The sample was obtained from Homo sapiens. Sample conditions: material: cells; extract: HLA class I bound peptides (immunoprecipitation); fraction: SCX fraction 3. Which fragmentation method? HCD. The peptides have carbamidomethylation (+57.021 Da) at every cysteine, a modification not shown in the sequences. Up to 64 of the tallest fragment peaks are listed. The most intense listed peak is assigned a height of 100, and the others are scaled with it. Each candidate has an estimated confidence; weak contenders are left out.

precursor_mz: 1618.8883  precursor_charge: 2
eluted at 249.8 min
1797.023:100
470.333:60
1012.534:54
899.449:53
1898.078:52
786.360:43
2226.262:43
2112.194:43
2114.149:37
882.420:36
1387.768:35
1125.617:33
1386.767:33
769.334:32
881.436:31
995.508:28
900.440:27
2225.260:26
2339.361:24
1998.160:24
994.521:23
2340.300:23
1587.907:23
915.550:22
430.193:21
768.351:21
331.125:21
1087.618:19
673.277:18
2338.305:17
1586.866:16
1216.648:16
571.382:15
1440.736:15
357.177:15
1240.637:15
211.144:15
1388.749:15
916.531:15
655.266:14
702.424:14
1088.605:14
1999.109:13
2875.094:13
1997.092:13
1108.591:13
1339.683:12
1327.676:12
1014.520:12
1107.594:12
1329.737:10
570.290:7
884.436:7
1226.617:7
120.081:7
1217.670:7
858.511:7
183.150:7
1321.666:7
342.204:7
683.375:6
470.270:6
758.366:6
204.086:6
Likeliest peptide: SENVQDLLLLDVTPLSLGIETAGGVMTPLIK (confidence 0.99)
Modifications: none | Chemical formula: C144H246N34O47S | Calculated monoisotopic mass: 3235.7625 Da | Precursor error: -0.1 ppm | Share of listed intensity explained: 76% | Backbone bonds with an ion: 20 of 30 | Precursor neutral mass: 3235.762 Da | Residues the ladder does not order: S1-N3, Q5-D6, P14-L15, S16-L17, T21-A22, G24-V25, P28-K31
Peak labels: 470.333: y4; 571.382: y5; 702.424: y6; 858.511: y8; 915.550: y9; 1087.618: y11; 1216.648: y12; 1329.737: y13; 1386.767: y14; 1586.866: y16; 1797.023: y18; 1898.078: y19; 2112.194: y21; 2225.260: y22; 2338.305: y23; 331.125: b3; 430.193: b4; 673.277: b6; 786.360: b7; 899.449: b8; 1012.534: b9; 1125.617: b10; 1240.637: b11; 1440.736: b13; 655.266: b6-H2O; 768.351: b7-H2O; 769.334: b7-NH3; 881.436: b8-H2O; 882.420: b8-NH3; 994.521: b9-H2O; 995.508: b9-NH3; 1107.594: b10-H2O; 1108.591: b10-NH3; 758.366: a7; 183.150: internal PL-CO; 211.144: internal PL; 342.204: internal DLL; 357.177: internal QDL; 1387.768: y14 iso1; 2226.262: y22 iso1